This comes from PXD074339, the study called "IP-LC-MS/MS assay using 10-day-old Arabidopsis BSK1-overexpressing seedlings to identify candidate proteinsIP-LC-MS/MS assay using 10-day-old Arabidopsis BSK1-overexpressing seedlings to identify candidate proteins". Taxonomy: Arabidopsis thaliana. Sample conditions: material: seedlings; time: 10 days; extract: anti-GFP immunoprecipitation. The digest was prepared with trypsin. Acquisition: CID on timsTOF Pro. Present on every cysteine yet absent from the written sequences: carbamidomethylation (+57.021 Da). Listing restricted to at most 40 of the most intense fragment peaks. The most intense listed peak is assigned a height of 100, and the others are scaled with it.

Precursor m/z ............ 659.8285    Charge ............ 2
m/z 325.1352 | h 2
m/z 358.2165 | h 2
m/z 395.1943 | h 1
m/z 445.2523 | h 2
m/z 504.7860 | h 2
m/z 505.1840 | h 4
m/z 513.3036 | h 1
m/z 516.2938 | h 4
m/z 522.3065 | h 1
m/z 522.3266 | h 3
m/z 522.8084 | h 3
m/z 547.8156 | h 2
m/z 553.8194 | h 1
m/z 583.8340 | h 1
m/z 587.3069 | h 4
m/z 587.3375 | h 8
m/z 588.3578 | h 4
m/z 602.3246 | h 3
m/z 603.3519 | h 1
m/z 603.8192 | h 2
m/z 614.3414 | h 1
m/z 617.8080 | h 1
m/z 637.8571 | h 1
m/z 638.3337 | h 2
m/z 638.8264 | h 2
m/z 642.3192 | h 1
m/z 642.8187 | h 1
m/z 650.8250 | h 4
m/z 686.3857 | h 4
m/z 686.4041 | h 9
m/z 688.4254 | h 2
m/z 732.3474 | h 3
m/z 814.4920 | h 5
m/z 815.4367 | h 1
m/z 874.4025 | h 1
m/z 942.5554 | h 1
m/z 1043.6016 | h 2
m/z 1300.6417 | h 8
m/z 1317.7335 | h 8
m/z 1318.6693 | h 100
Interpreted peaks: 445.25 -> y4; 505.18 -> b4; 513.30 -> y10-H2O++; 516.29 -> y5; 522.31 -> y10++; 587.34 -> y6; 602.32 -> y11++; 650.83 -> parent-H2O++; 686.39 -> y7; 732.35 -> b6; 814.49 -> y8; 874.40 -> b8; 942.56 -> y9; 1043.60 -> y10; 1318.67 -> parent
Candidate: DCTQKVAAGNVR - 99%
PTMs: only the fixed ones
Molecular formula: C52H91N19O19S
Backbone bonds with an ion: 8 of 11
Observed mass: 1317.642 Da
Stretches of unproven order: G9-R12